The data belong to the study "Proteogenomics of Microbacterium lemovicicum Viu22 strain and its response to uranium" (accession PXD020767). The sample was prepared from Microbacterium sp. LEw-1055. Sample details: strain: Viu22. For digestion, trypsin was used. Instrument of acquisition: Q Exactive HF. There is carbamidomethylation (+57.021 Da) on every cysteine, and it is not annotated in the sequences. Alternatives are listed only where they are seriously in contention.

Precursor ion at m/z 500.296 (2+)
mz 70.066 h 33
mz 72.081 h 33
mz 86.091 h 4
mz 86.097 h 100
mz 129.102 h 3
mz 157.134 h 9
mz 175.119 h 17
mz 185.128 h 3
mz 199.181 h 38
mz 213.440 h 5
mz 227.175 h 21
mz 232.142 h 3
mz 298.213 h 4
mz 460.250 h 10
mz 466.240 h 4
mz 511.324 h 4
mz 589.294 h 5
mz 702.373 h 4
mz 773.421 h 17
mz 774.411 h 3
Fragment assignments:
y1: 175.119
y4: 460.250
y5: 589.294
y6: 702.373
y7: 773.421
b2: 227.175
b3: 298.213
a2: 199.181
int LA-CO: 157.134
int LA: 185.128
imm. V: 72.081
imm. L/I: 86.097
Potential peptides:
1. ILAIEGVER (prob. 0.99)
Modified residues: none; Formula: C44H78N12O14; Bonds covered: 5 of 8; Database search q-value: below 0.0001; Observed mass: 998.577 Da